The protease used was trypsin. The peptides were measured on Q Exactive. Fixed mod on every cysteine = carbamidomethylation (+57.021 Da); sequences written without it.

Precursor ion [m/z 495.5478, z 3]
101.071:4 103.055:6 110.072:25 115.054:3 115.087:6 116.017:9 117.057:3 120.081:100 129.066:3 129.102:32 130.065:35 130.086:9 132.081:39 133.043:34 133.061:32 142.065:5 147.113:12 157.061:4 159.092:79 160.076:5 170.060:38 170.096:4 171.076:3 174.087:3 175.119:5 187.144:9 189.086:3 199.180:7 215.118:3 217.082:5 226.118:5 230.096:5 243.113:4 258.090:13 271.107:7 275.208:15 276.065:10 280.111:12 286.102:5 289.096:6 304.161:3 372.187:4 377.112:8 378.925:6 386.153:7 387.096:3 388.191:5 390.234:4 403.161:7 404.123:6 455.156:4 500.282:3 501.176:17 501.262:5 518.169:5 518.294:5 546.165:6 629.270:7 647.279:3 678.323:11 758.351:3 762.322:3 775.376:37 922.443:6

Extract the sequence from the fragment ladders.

The neutral mass of the precursor (m/z 495.5478, 3+) is 1483.622 Da.

From a start of water plus a proton (19.018), the y ions read from the C-terminal end:
y1 147.113: +128.095 = K
y2 275.208: +128.095 = K
y3 390.234: +115.026 = D
y4 518.294: +128.060 = Q
y5 678.323: +160.029 = C(+57.02)
y6 775.376: +97.053 = P
y7 922.443: +147.067 = F
Last y ion to whole peptide (MH+): 562.19 = a stretch of undetermined residues

From these steps alone: <562.19>FPCQDKK.

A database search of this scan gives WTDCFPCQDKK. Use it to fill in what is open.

562.19: WTDC(cam), 562.185 by calculation
The peptide's calculated mass is 1483.622 Da.

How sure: confident, 99%
Peak identities: 147.113: y1; 275.208: y2; 390.234: y3; 518.294: y4; 678.323: y5; 775.376: y6; 388.191: y6++; 922.443: y7; 403.161: b3; 129.102: y1-H2O; 130.086: y1-NH3; 500.282: y4-H2O; 501.262: y4-NH3; 758.351: y6-NH3; 372.187: int(QDK); 377.112: int(TDC); 404.123: int(CQD); 501.176: int(PCQD); 629.270: int(PCQDK); 101.071: imm Q; 120.081: imm F; 133.043: imm C(cam); 159.092: imm W